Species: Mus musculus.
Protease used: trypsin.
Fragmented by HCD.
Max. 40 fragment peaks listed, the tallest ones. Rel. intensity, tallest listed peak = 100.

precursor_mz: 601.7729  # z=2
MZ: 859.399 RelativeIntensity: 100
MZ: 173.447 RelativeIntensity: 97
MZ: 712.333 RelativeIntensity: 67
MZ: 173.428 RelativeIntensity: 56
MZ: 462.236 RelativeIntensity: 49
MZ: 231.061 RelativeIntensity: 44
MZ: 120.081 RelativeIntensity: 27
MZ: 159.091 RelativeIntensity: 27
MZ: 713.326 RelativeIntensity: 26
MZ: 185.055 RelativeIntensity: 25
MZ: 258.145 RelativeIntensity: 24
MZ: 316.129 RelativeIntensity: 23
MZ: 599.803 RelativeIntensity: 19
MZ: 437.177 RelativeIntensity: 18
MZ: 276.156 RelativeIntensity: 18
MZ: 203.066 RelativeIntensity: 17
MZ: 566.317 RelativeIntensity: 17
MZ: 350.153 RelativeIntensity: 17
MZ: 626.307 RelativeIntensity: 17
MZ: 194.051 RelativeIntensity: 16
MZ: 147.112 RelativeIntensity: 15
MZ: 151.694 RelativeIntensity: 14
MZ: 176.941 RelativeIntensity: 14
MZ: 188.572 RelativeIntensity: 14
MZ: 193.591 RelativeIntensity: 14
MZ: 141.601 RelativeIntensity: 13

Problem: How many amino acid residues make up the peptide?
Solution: It has 9 residues.

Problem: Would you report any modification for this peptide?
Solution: Negative.

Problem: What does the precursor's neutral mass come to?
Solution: A neutral mass of 1201.531 Da follows from (m/z − 1.00728) × 2.

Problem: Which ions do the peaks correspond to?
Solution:
- y1 +K, 147.112
- y2 +E, 276.156
- y3 +W, 462.236
- y5 +SY, 712.333
- y6 +F, 859.399
- b2 +DD, 231.061
- y2-18, 258.145
- a2, 203.066
- int WE, 316.129
- int YW, 350.153
- F immonium, 120.081
- W immonium, 159.091

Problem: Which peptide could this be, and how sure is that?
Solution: DDLFSYWEK 99%

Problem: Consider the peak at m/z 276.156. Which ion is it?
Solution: Assignment for m/z 276.156: y2, i.e. the last 2 residues (EK), charge 1+.

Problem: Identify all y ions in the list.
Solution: y1, y2, y3, y5 and y6.

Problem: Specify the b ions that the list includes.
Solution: b2.